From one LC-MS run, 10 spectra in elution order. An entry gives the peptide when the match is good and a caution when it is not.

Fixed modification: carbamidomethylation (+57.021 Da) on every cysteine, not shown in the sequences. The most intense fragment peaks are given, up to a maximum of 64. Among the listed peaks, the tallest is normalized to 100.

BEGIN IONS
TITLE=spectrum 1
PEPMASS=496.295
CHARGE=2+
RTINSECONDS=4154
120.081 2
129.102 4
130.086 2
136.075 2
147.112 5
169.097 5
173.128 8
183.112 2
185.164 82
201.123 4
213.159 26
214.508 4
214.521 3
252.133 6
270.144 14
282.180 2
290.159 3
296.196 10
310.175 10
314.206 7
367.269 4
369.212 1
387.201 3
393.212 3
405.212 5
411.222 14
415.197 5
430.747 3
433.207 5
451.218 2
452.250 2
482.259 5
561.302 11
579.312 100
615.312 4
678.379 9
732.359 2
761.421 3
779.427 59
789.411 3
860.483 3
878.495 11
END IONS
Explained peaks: 147.112 = y1, 310.175 = y2, 411.222 = y3, 482.259 = y4, 579.312 = y5, 290.159 = y5²⁺, 678.379 = y6, 779.427 = y7, 878.495 = y8, 213.159 = b2, 314.206 = b3, 129.102 = y1-H2O, 130.086 = y1-NH3, 393.212 = y3-H2O, 561.302 = y5-H2O, 761.421 = y7-H2O, 860.483 = y8-H2O, 430.747 = y8-H2O²⁺, 296.196 = b3-H2O, 185.164 = a2, 169.097 = internal PA, 173.128 = internal VT-CO, 183.112 = internal VT-H2O, 201.123 = internal VT, 252.133 = internal PAT-H2O, 270.144 = internal PAT, 369.212 = internal TVPA, 433.207 = internal PATY, 136.075 = Y immonium
Possible identities:
* IVTVPATYK - 0.99
Observed mass: 990.575 Da

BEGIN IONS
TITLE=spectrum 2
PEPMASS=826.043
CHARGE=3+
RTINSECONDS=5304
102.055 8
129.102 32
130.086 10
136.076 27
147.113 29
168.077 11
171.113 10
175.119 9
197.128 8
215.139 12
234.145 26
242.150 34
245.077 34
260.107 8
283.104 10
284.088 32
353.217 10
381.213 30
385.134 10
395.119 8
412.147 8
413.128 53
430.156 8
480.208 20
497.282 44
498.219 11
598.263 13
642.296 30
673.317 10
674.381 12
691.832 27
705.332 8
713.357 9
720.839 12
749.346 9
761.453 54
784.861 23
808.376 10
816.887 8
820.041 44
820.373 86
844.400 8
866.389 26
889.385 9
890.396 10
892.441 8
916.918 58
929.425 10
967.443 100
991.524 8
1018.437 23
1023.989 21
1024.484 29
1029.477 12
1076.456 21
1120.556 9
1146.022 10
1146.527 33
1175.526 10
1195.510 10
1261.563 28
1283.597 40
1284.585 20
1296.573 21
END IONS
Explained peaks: none
Possible identities: unassigned
Observed mass: 2475.107 Da

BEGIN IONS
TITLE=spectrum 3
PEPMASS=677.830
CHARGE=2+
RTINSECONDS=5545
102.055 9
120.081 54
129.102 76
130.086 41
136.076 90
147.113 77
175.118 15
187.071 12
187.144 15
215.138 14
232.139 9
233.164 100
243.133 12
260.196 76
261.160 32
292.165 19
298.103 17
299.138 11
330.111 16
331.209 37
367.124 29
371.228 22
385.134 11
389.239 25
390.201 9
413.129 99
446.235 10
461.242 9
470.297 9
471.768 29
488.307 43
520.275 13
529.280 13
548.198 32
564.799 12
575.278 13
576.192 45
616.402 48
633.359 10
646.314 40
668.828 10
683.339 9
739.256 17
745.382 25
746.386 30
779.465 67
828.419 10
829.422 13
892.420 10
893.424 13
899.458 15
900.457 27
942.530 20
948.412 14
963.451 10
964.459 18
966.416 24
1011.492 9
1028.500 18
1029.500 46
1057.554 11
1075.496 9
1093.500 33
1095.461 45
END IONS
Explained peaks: 175.118 = y1, 232.139 = y2, 331.209 = y3, 446.235 = y4, 575.278 = y5, 646.314 = y6, 745.382 = y7, 892.420 = y8, 963.451 = y9, 261.160 = b2, 390.201 = b3, 461.242 = b4, 828.419 = y8-CH4SO, 899.458 = y9-CH4SO, 1028.500 = y10-CH4SO, 233.164 = a2, 102.055 = E immonium, 120.081 = F immonium, 746.386 = y7+i, 829.422 = y8-CH4SO+i, 893.424 = y8+i, 900.457 = y9-CH4SO+i, 964.459 = y9+i, 1029.500 = y10-CH4SO+i
Possible identities:
* FIEAM(ox)VAEDVGR with an M+2 precursor - 0.99
Observed mass: 1353.645 Da (M+2 peak)

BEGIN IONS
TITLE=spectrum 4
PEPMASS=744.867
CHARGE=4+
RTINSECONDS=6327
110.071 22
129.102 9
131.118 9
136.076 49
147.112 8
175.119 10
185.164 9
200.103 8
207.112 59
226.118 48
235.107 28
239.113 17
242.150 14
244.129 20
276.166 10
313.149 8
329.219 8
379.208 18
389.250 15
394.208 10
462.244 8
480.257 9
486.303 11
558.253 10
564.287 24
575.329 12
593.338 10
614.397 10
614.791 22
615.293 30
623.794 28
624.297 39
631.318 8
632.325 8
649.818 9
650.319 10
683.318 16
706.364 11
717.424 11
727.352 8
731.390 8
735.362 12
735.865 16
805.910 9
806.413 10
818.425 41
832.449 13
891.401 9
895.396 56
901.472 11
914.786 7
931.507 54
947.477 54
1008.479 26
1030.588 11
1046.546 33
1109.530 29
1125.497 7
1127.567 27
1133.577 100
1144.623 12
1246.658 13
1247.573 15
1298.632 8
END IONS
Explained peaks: none
Possible identities: no reliable match
Observed mass: 2975.439 Da

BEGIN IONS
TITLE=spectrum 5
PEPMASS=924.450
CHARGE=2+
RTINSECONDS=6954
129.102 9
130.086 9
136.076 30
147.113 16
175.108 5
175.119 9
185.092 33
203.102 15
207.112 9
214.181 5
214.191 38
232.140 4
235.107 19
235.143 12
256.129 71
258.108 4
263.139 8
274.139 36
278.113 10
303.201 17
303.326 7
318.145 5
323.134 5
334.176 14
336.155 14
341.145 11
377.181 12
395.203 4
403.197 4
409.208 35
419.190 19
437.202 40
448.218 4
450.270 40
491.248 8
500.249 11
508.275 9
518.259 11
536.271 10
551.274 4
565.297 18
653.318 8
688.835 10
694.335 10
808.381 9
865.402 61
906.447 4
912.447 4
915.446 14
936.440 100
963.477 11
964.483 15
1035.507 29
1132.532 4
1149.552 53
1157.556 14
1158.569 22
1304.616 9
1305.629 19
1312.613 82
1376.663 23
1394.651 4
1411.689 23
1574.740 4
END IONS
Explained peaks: 175.119 = y1, 232.140 = y2, 395.203 = y3, 906.447 = y7, 963.477 = y8, 1157.556 = y10, 1304.616 = y11, 258.108 = b3, 808.381 = b15²⁺, 341.145 = b4-H2O, 915.446 = precursor-NH3²⁺, 136.076 = Y immonium, 964.483 = y8+i, 1158.569 = y10+i, 1305.629 = y11+i
Possible identities:
* EGATIAFGHGFNIHYGR with an M+1 precursor - 0.70
Observed mass: 1846.885 Da (M+1 peak)

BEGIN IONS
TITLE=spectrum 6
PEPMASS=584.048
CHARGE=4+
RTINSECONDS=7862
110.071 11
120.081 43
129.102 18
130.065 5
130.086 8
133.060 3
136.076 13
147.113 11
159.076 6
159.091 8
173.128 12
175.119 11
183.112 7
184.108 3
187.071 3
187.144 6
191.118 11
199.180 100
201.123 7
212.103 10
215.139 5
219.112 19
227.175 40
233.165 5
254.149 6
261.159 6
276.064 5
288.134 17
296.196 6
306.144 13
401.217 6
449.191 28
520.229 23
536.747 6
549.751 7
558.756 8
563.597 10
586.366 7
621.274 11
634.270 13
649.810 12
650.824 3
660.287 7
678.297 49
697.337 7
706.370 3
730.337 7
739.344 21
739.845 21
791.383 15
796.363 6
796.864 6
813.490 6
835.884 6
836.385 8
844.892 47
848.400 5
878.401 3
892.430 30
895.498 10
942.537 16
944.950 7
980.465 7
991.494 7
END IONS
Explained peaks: 175.119 = y1, 449.191 = y4, 520.229 = y5, 621.274 = y6, 678.297 = y7, 791.383 = y8, 892.430 = y9, 991.494 = y10, 739.344 = y14²⁺, 796.363 = y15²⁺, 844.892 = y16²⁺, 563.597 = y16³⁺, 944.950 = y18²⁺, 980.465 = y19²⁺, 227.175 = b2, 660.287 = y7-H2O, 730.337 = y14-H2O²⁺, 835.884 = y16-H2O²⁺, 836.385 = y16-NH3²⁺, 199.180 = a2, 159.076 = internal AS, 173.128 = internal SL-CO, 183.112 = internal SL-H2O, 184.108 = internal PN-CO, 187.144 = internal TI-CO, 191.118 = internal FA-CO, 201.123 = internal SL, 212.103 = internal PN, 215.139 = internal TI, 219.112 = internal FA, 233.165 = internal IF-CO, 261.159 = internal IF, 288.134 = internal FAS-H2O, 306.144 = internal FAS, 110.071 = H immonium, 120.081 = F immonium, 739.845 = y14²⁺+i, 796.864 = y15²⁺+i
Possible identities:
* IIFASLPNPEHTVTIGTAGCGR plus a sodium ion in place of a proton (+21.982 Da), site not determined - 0.90
Observed mass: 2332.163 Da

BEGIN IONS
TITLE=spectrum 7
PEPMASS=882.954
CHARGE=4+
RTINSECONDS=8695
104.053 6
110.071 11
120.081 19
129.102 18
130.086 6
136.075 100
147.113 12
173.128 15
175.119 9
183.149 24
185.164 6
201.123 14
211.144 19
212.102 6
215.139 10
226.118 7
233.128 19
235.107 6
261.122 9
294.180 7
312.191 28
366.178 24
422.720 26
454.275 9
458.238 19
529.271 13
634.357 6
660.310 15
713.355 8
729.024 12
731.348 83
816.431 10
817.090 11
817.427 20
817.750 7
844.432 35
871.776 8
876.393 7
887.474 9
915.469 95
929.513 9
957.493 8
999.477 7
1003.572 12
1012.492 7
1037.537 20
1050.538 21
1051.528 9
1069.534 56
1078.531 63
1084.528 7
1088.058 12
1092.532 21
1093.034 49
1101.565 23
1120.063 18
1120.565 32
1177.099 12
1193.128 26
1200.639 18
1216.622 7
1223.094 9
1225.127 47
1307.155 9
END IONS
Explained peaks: 147.113 = y1, 454.275 = y4, 816.431 = y7, 929.513 = y8, 1101.565 = y10, 1200.639 = y11, 1069.534 = y19²⁺, 713.355 = y19³⁺, 1120.063 = y20²⁺, 1225.127 = y22²⁺, 817.090 = y22³⁺, 529.271 = b5, 660.310 = b6, 731.348 = b7, 366.178 = b7²⁺, 844.432 = b8, 422.720 = b8²⁺, 915.469 = b9, 458.238 = b9²⁺, 1078.531 = b10, 129.102 = y1-H2O, 130.086 = y1-NH3, 1012.492 = y18-NH3²⁺, 1037.537 = y19-CH4SO²⁺, 1088.058 = y20-CH4SO²⁺, 1193.128 = y22-CH4SO²⁺, 1216.622 = y22-NH3²⁺, 887.474 = a9, 1050.538 = a10, 183.149 = internal PI-CO, 211.144 = internal PI, 215.139 = internal IT, 226.118 = internal PQ, 233.128 = internal YP-CO, 235.107 = internal AY, 261.122 = internal YP, 294.180 = internal PIT-H2O, 312.191 = internal PIT, 104.053 = M immonium, 110.071 = H immonium, 136.075 = Y immonium, 817.427 = y22³⁺+i, 1120.565 = y20²⁺+i
Possible identities:
* RASVDMAIAYPITPQSEVM(ox)HLVGDIYAQGHIK with an M+2 precursor - 0.80
Observed mass: 3527.787 Da (M+2 peak)

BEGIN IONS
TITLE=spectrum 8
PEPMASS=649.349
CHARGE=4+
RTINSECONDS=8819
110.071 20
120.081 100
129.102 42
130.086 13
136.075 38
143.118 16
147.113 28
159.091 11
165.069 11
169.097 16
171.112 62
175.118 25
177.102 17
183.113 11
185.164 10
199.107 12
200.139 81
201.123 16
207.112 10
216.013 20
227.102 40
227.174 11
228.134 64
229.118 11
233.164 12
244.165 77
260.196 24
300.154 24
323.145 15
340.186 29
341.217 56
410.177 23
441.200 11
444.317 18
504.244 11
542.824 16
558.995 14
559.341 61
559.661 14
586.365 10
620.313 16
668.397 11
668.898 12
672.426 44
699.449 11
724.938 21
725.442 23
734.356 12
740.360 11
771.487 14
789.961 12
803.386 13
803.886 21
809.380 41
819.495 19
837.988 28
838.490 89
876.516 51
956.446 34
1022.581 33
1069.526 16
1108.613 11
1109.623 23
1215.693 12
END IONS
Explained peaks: none
Possible identities: unidentified
Observed mass: 2593.367 Da

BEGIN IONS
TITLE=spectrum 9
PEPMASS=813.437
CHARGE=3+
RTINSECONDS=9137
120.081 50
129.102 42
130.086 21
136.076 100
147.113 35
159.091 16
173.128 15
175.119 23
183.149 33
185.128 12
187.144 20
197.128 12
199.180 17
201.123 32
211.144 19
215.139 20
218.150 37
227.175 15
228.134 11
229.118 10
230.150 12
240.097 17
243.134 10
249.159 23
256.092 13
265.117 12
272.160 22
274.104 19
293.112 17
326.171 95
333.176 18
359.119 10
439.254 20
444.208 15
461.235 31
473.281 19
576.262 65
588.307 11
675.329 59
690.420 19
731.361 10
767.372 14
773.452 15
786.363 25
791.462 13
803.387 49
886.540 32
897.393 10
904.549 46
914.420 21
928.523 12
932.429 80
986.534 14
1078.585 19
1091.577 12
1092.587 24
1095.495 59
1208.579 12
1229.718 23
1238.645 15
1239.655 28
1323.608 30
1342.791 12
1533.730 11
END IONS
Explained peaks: 147.113 = y1, 218.150 = y2, 333.176 = y3, 461.235 = y4, 576.262 = y5, 675.329 = y6, 803.387 = y7, 932.429 = y8, 1095.495 = y9, 1208.579 = y10, 1323.608 = y11, 1533.730 = y13, 767.372 = y13²⁺, 230.150 = b2, 690.420 = b6, 791.462 = b7, 904.549 = b8, 1229.718 = b11, 1342.791 = b12, 129.102 = y1-H2O, 130.086 = y1-NH3, 201.123 = y2-NH3, 444.208 = y4-NH3, 786.363 = y7-NH3, 914.420 = y8-H2O, 773.452 = b7-H2O, 886.540 = b8-H2O, 183.149 = internal LP-CO, 187.144 = internal IT-CO, 197.128 = internal IT-H2O, 211.144 = internal LP, 215.139 = internal IT, 228.134 = internal QV, 229.118 = internal LD, 265.117 = internal YE-CO, 293.112 = internal YE, 326.171 = internal PLD, 359.119 = internal DQD, 439.254 = internal LPLD, 731.361 = internal PLDLYE, 120.081 = F immonium, 136.076 = Y immonium
Possible identities:
* TKIFSITLPLDLYEQVDQDAK with an M+1 precursor - 0.99
Observed mass: 2437.289 Da (M+1 peak)

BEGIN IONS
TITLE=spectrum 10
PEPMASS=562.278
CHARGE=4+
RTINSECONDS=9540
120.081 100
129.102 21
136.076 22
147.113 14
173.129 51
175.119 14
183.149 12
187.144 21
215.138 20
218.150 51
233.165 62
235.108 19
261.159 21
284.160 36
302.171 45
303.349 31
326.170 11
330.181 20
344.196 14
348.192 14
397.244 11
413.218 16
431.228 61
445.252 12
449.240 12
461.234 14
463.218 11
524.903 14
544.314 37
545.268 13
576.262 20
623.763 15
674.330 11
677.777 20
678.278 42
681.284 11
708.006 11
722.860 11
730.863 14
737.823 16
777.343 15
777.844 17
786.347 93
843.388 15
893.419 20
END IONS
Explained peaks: 147.113 = y1, 218.150 = y2, 461.234 = y4, 576.262 = y5, 623.763 = y10²⁺, 681.284 = y11²⁺, 737.823 = y12²⁺, 786.347 = y13²⁺, 893.419 = y15²⁺, 261.159 = b2, 348.192 = b3, 129.102 = y1-H2O, 777.343 = y13-H2O²⁺, 330.181 = b3-H2O, 544.314 = b5-H2O, 233.165 = a2, 187.144 = internal IT-CO, 215.138 = internal IT, 235.108 = internal FS, 284.160 = internal SIT-H2O, 302.171 = internal SIT, 326.170 = internal PLD, 449.240 = internal FSIT, 120.081 = F immonium, 136.076 = Y immonium, 777.844 = y13-H2O²⁺+i
Possible identities:
* IFSITLPLDLYEQVDQDAK with a calcium ion in place of two protons (+37.947 Da); the site is not settled - 0.90
Observed mass: 2245.083 Da

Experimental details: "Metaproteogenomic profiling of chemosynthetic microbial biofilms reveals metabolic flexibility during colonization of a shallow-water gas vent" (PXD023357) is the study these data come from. Sample details: organism: microbial mat metagenome (Epsilon- and Gammaproteobacteria); material: filamentous microbial biofilm; setting: shallow-water marine gas vent, about 3 m depth; extract: total protein, Laemmli buffer and urea, in-gel trypsin digest; method: label-free nanoLC-MS/MS, C18, Q Exactive HF, data-dependent acquisition. Digestion of the proteins employed trypsin.